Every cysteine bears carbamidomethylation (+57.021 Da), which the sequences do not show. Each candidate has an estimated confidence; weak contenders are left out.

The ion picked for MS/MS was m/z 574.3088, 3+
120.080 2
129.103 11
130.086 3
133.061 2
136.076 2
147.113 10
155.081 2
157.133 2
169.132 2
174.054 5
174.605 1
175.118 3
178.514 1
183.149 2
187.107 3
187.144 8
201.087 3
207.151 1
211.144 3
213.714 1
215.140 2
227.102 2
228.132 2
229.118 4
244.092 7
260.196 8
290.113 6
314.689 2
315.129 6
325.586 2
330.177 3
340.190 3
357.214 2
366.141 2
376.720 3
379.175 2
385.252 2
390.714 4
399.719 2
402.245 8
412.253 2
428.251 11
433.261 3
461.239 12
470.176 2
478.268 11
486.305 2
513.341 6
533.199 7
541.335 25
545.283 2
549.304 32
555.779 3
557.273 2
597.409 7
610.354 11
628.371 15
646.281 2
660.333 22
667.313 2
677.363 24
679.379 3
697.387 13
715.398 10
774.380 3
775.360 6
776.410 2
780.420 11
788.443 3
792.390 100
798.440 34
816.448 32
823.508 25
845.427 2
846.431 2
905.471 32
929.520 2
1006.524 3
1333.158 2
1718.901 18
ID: KVEALSSTLDQAW(+31.99)LK
Assignment confidence: fairly confident
Mods: dioxidation on W13; Calculated monoisotopic mass: 1719.9043 Da; Error: +0.1 ppm; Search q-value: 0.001; Protein: Spectrin beta chain, non-erythrocytic 1 isoform X1 (LOC113507246, A0A7E5WZP3); Residues whose order the peaks leave open: K1-E3
Fragment ions: 129.103 is y1-H2O, 130.086 is y1-NH3, 147.113 is y1, 187.144 is internal TL-CO, 201.087 is internal EA, 211.144 is b2-NH3, 215.140 is internal TL, 229.118 is internal VE, 244.092 is internal DQ, 260.196 is y2, 290.113 is internal AW(+31.99), 314.689 is b6²⁺, 315.129 is internal DQA, 340.190 is b3-NH3, 357.214 is b3, 399.719 is b8-H2O²⁺, 428.251 is b4, 461.239 is y3-NH3, 478.268 is y3, 513.341 is a5, 533.199 is internal DQAW(+31.99), 541.335 is b5, 549.304 is y4, 610.354 is b6-H2O, 628.371 is b6, 660.333 is y5-NH3, 677.363 is y5, 697.387 is b7-H2O, 715.398 is b7, 774.380 is y6-H2O, 775.360 is y6-NH3, 792.390 is y6, 798.440 is b8-H2O, 816.448 is b8, 905.471 is y7, 1006.524 is y8

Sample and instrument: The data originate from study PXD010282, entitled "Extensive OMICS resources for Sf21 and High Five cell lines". Species listed for the study: Spodoptera frugiperda and Trichoplusia ni. Sample details: strain: High Five; material: cells; extract: tryptic peptides, high pH reversed-phase prefractionated; method: MaxQuant Andromeda peak list, HCD FTMS. Proteins were proteolysed with trypsin. Fragments with a clear isotope pattern were recalculated as singly charged ions.